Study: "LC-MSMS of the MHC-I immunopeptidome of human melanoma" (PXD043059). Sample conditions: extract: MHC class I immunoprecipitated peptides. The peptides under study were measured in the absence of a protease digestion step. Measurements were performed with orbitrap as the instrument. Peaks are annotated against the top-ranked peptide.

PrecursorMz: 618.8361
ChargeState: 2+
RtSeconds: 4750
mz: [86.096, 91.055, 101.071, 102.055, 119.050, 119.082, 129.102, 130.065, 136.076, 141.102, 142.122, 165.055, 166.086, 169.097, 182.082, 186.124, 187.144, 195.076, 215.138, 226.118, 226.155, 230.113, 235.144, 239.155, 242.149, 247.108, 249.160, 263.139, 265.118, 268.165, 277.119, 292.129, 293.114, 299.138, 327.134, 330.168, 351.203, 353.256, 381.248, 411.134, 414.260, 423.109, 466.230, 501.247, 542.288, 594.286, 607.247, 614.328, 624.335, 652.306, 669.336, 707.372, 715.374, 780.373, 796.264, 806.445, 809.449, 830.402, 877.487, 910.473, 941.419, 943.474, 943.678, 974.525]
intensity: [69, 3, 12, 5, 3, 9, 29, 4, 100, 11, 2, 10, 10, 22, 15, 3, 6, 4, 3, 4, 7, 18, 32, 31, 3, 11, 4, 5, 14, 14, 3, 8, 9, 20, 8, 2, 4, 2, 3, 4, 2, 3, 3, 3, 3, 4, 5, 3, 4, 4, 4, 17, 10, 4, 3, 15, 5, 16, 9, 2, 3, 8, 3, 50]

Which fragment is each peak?
86.096 -> L/I immonium, 101.071 -> Q immonium, 136.076 -> Y immonium, 141.102 -> internal PA-CO, 166.086 -> y1, 169.097 -> internal PA, 186.124 -> internal GK, 235.144 -> a2, 242.149 -> internal LQ, 263.139 -> b2, 268.165 -> internal PAV, 351.203 -> y3, 381.248 -> internal PAVL, 466.230 -> y4, 594.286 -> y5, 624.335 -> internal PAVLQD, 707.372 -> y6, 806.445 -> y7, 877.487 -> y8, 943.474 -> b9, 974.525 -> y9

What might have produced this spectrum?
VYPAVLQDGKF [confident]

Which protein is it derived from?
Protein-associating with the carboxyl-terminal domain of ezrin (SCYL3, Q8IZE3), residues 26 to 36.

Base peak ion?
Ion: Y immonium. m/z: 136.076. Corresponds to the immonium ion of tyrosine.

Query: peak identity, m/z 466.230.
Ion: y4. m/z: 466.230. Corresponds to the last 4 residues (DGKF), charge 1+.